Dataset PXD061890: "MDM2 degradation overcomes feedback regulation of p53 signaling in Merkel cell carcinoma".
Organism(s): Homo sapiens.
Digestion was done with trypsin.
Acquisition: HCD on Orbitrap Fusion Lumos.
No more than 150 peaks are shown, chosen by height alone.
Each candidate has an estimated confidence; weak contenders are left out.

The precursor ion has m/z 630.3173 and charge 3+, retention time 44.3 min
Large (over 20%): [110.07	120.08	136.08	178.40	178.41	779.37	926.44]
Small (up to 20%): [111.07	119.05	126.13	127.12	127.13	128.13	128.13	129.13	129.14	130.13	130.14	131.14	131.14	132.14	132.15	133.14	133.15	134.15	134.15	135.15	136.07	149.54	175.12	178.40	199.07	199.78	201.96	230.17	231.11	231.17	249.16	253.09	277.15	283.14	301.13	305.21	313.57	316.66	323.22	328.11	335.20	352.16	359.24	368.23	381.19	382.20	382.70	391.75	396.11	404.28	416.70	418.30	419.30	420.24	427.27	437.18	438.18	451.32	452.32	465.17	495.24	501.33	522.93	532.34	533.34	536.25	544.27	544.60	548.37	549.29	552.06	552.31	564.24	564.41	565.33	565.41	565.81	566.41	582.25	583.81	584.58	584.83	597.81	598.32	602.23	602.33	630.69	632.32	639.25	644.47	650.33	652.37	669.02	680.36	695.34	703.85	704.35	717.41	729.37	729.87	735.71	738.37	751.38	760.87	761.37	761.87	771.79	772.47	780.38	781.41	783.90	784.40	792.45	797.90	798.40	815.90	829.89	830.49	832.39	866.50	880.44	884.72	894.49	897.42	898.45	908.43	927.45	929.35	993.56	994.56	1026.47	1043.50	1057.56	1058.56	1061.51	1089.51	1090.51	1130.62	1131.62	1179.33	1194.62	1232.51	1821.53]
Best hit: (+304.21)-LM(+15.99)SELYHPDDHVL, very high
Formula: C78[13C]7H130N18[15N]2O26S | Precursor mass error: -3.2 ppm | Intensity explained: 40% | Bonds covered: 10 of 12 | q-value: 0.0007 | From protein: Translation initiation factor eIF2B subunit beta (EIF2B2, P49770) | Protein positions: 339-351 | Species: Homo sapiens | Observed mass: 1887.930 Da | Residues whose order the peaks leave open: P8-D9, V12-L13
Assignments: 136.08: imm(Y); 110.07: imm(H); 761.37: b10++; 465.17: internal HPDD; 781.41: b4; 418.30: b1; 1057.56: b6; 894.49: b5; 129.13: reporter; 132.15: reporter; 132.14: reporter; 695.34: y6; 129.14: reporter; 130.13: reporter; 130.14: reporter; 128.13: reporter; 133.14: reporter; 830.49: b5-CH4SO; 761.87: b10++ M+1; 993.56: b6-CH4SO; 134.15: reporter; 128.13: reporter; 131.14: reporter; 134.15: reporter; 127.12: reporter; 133.15: reporter; 127.13: reporter; 564.24: internal PDDHV; 131.14: reporter; 135.15: reporter; 126.13: reporter; 305.21: cleaved tag; 717.41: b4-CH4SO; 1194.62: b7; 597.81: b7++; 703.85: b9++; 565.33: b2; 994.56: b6-CH4SO M+1; 328.11: internal PDD; 1058.56: b6 M+1; 231.17: y2; 419.30: b1 M+1; 652.37: b3; 352.16: internal DHV; 832.39: y7; 501.33: b2-CH4SO; 704.35: b9++ M+1; 829.89: b11++; 1130.62: b7-CH4SO; 111.07: imm(H) M+1; 866.50: a5; 1131.62: b7-CH4SO M+1; 368.23: y3; 416.70: y7++; 598.32: b7++ M+1